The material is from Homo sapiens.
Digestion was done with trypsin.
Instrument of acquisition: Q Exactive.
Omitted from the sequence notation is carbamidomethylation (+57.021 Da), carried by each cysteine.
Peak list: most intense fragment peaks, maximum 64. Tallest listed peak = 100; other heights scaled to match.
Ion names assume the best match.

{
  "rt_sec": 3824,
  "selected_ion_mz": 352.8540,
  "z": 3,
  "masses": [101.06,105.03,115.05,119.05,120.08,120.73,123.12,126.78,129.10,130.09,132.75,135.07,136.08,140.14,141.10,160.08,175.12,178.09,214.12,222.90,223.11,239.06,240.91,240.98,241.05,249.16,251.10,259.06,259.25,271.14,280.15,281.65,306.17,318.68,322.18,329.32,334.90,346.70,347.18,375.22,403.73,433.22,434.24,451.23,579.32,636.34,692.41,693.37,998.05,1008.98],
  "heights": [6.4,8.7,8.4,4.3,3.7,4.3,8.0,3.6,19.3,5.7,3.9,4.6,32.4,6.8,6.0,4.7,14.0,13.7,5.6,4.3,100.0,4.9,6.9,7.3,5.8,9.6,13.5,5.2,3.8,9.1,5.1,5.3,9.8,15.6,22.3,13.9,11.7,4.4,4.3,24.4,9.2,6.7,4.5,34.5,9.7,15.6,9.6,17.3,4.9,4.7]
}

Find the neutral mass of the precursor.
Evaluating 3 × (m/z − 1.00728) gives 1055.540 Da.

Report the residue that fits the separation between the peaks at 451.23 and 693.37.
A gap of 242.14 fits lysine (K) with a diglycine remnant of ubiquitin, residue mass 242.14.

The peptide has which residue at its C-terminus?
Arginine (R).

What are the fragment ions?
120.08 [F immonium]; 136.08 [Y immonium]; 175.12 [y_1]; 223.11 [a_2]; 251.10 [b_2]; 322.18 [y_2]; 347.18 [y_4(2+)]; 403.73 [y_5(2+)]; 433.22 [y_3-H2O]; 451.23 [y_3]; 693.37 [y_4]

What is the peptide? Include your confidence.
* SYLK[+114.0429]EFR	99%

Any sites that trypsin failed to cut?
The peptide contains none.